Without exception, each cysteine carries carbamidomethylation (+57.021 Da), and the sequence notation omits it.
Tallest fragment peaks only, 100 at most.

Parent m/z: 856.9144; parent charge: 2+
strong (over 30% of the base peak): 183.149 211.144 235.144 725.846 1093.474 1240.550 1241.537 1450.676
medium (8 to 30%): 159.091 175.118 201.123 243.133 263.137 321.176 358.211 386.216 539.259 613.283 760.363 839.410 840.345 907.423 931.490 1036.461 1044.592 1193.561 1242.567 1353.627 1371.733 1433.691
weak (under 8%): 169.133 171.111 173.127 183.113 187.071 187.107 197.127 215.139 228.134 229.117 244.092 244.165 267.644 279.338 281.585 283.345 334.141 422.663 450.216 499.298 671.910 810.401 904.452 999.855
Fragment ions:
321.176  y3 +SSK
450.216  y4 +E
613.283  y5 +Y
760.363  y6 +F
907.423  y7 +F
1036.461  y8 +E
1093.474  y9 +G
1240.550  y10 +F
1353.627  y11 +L
1450.676  y12 +P
725.846  y12 2+
263.137  b2 +YV
235.144  a2
169.133  internal VP-CO
183.149  internal PL-CO
187.071  internal GE
197.127  internal VP
211.144  internal PL
334.141  internal FGE
358.211  internal PLF
Call: YVPLFGEFFYESSK
ID confidence: 99%
Molecular formula: C85H113N15O23
Precursor mass error: +0.5 ppm
Intensity explained: 64%
Stretches of unproven order: Y1-V2, S12-K14

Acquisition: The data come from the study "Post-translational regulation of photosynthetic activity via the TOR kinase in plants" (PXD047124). Source species: Nicotiana benthamiana. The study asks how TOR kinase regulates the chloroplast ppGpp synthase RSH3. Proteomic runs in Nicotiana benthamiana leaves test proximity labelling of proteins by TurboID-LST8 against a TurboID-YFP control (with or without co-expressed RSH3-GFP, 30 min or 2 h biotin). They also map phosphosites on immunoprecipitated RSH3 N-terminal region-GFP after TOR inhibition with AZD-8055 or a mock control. Conditions of this sample: material: leaf; treatment: biotin labelling; time: 2 h; extract: streptavidin enrichment of biotinylated proteins. The proteins were cleaved with trypsin. The instrument was Q Exactive, and the fragmentation method was HCD.